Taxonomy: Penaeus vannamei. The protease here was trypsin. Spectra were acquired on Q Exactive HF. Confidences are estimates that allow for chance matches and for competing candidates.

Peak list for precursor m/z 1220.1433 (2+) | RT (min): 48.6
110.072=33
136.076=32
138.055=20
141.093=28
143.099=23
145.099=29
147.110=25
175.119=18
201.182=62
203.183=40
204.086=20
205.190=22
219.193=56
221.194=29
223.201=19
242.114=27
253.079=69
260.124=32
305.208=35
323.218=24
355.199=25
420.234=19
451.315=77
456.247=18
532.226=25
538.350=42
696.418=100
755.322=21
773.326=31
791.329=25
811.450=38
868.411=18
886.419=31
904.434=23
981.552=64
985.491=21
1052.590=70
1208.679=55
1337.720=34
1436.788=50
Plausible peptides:
- TGTLTSDDLVVEGVAGLDGTSK(+304.21), confident, 99%
PTMs: an iTRAQ 8-plex tag on K22
Chemical formula: C96[13C]7H175N26[15N]O40
Monoisotopic mass: 2438.2695 Da
Matched intensity: 50%
Cleavages seen: 10 of 21
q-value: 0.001
Protein's organism: Penaeus vannamei
Neutral mass: 2438.272 Da
Residues the ladder does not order: T1-T3, L4-V10, G13-V14, G16-L17, G19-T20
Interpreted peaks:
110.072=33 (unknown)
136.076=32 (unknown)
138.055=20 (unknown)
141.093=28 (unknown)
143.099=23 (unknown)
145.099=29 (unknown)
147.110=25 (unknown)
175.119=18 (unknown)
201.182=62 (unknown)
203.183=40 (unknown)
204.086=20 (unknown)
205.190=22 (unknown)
219.193=56 (unknown)
221.194=29 (unknown)
223.201=19 (unknown)
242.114=27 (b3-H2O)
253.079=69 (unknown)
260.124=32 (b3)
305.208=35 (unknown)
323.218=24 (unknown)
355.199=25 (b4-H2O)
420.234=19 (unknown)
451.315=77 (y1)
456.247=18 (b5-H2O)
532.226=25 (unknown)
538.350=42 (y2)
696.418=100 (y4)
755.322=21 (unknown)
773.326=31 (b8-H2O)
791.329=25 (unknown)
811.450=38 (y5)
868.411=18 (unknown)
886.419=31 (b9-H2O)
904.434=23 (unknown)
981.552=64 (y7)
985.491=21 (b10-H2O)
1052.590=70 (y8)
1208.679=55 (y10)
1337.720=34 (y11)
1436.788=50 (y12)